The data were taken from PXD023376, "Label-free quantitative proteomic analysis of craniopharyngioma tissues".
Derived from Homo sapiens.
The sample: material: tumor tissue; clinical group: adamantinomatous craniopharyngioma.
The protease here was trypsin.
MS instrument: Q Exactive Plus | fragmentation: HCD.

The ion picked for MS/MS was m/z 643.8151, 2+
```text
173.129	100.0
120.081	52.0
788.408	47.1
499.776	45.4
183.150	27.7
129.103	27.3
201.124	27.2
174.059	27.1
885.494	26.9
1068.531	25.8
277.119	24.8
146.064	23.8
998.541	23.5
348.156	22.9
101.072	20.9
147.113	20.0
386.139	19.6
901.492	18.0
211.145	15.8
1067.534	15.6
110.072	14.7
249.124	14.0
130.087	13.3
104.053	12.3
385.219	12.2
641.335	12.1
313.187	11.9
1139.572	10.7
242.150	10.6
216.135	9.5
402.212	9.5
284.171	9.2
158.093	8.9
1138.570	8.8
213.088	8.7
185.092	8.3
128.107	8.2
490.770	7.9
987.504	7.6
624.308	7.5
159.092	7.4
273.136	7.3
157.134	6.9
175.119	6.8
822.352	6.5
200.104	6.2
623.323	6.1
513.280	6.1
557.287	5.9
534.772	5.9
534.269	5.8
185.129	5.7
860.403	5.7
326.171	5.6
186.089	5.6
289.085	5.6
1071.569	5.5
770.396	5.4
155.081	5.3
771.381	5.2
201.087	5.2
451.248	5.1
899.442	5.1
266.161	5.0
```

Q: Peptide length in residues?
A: Length: 10 residues.

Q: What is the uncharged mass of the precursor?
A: The m/z less the proton mass (1.00728), all multiplied by 2, is 1285.616 Da.

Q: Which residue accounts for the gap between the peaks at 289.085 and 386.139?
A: The gap comes to 97.054. The residue that fits is proline (P), residue mass 97.053.

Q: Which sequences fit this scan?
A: [Acetyl]-MDPLFQQTHK - high

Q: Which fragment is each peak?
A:
- 147.113: y1 +K
- 284.171: y2 +H
- 385.219: y3 +T
- 513.280: y4 +Q
- 641.335: y5 +Q
- 788.408: y6 +F
- 901.492: y7 +L
- 451.248: y7^2+
- 998.541: y8 +P
- 499.776: y8^2+
- 557.287: y9^2+ +D
- 174.059: b1 +[Acetyl]-M
- 289.085: b2 +D
- 386.139: b3 +P
- 129.103: y1-18
- 130.087: y1-17
- 266.161: y2-18
- 623.323: y5-18
- 624.308: y5-17
- 770.396: y6-18
- 771.381: y6-17
- 490.770: y8-18^2+
- 146.064: a1
- 183.150: int. PL-28
- 185.092: int. DP-28
- 211.145: int. PL
- 213.088: int. DP
- 326.171: int. DPL
- 101.072: Q immonium
- 104.053: M immonium
- 110.072: H immonium
- 120.081: F immonium

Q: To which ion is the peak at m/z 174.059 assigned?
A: m/z 174.059, ion b1, the first residue (M), charge 1+.

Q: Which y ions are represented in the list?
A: y1, y2, y3, y4, y5, y6, y7, y8 and y9.